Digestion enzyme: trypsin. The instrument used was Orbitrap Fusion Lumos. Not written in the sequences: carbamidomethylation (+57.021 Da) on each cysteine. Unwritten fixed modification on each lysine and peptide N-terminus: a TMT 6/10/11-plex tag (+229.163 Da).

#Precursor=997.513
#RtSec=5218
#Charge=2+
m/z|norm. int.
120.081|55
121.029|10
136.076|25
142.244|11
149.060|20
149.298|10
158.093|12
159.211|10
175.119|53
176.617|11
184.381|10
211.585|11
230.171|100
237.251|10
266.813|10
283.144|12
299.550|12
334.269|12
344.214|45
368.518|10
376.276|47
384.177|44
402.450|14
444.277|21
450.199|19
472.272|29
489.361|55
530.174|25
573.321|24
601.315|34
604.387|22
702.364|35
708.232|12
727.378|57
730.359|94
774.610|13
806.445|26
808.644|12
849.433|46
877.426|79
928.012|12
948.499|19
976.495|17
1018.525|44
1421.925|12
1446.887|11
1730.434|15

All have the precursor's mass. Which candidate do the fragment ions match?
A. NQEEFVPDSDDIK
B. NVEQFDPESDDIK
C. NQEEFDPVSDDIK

Candidate A, NQEEFVPDSDDIK.

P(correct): 0.99
What each peak is: {"F immonium": 120.081, "intact tag": 230.171, "b1": 344.214, "y1": 376.276, "a2": 444.277, "b2": 472.272, "y2": 489.361, "PDSDD internal": 530.174, "a3": 573.321, "b3": 601.315, "y3": 604.387, "a4": 702.364, "b4": 730.359, "y5": 806.445, "a5": 849.433, "b5": 877.426, "a6": 948.499, "b6": 976.495, "y7": 1018.525}